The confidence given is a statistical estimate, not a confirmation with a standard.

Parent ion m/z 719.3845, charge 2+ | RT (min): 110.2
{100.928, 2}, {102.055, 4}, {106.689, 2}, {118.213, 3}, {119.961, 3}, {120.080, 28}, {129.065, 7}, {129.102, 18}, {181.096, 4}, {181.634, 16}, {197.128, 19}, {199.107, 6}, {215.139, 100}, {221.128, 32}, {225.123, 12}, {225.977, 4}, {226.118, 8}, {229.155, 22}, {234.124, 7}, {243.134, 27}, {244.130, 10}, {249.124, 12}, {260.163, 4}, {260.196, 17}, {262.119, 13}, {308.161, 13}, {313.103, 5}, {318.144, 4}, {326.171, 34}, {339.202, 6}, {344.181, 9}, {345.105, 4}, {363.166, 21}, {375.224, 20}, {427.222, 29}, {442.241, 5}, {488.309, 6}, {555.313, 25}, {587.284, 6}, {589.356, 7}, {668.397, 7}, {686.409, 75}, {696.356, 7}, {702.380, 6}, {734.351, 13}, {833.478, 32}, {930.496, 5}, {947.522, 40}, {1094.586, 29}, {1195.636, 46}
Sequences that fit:
1) EITFNFPTIDKL, 99%
Chemical formula: C68H104N14O20 | Monoisotopic mass: 1436.7551 Da | Bonds covered: 9 of 11 | Protein match: Ribulose bisphosphate carboxylase large chain (rbcL, O03042) | Protein positions: 464-475 | Species: Arabidopsis thaliana | Measured neutral mass: 1436.754 Da | Cleavage: one end was not made by the enzyme
Fragment matches: 102.055 a1; 120.080 Imm-F; 181.096 internal-PT-H2O; 199.107 internal-PT; 215.139 a2; 221.128 internal-TF-CO; 225.123 b2-H2O; 234.124 internal-FN-CO; 243.134 b2; 244.130 internal-DK; 249.124 internal-TF; 260.196 y2; 262.119 internal-FN; 326.171 b3-H2O; 344.181 b3; 363.166 internal-TFN; 375.224 y3; 427.222 internal-PTID; 488.309 y4; 555.313 internal-PTIDK; 587.284 b5-H2O; 589.356 y5; 668.397 y6-H2O; 686.409 y6; 734.351 b6-H2O; 833.478 y7; 930.496 y8-NH3; 947.522 y8; 1094.586 y9; 1195.636 y10

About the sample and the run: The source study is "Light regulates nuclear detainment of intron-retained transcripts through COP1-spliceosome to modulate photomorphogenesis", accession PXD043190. Sample species: Arabidopsis thaliana. The proteins were cleaved with trypsin. MS instrument: Orbitrap Fusion | fragmentation: HCD.